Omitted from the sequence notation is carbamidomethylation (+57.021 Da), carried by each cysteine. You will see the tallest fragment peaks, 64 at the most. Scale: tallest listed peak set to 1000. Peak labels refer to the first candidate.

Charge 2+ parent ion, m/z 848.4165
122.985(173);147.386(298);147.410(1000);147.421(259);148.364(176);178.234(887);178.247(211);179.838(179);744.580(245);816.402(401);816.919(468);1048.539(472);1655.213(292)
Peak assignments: y10 = 1048.539 | b8 = 816.402
ID: KPSM(ox)STPAPFTDVSSK, low
Observed mass: 1694.818 Da

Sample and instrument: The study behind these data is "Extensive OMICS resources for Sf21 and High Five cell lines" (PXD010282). Species in the dataset: Spodoptera frugiperda and Trichoplusia ni. Conditions of this sample: strain: High Five; material: cells; extract: tryptic peptides, high pH reversed-phase prefractionated; method: MaxQuant Andromeda peak list, HCD FTMS. Protein digestion was performed with trypsin. The peak lists were processed by MaxQuant, which moves fragments of known charge to their 1+ m/z.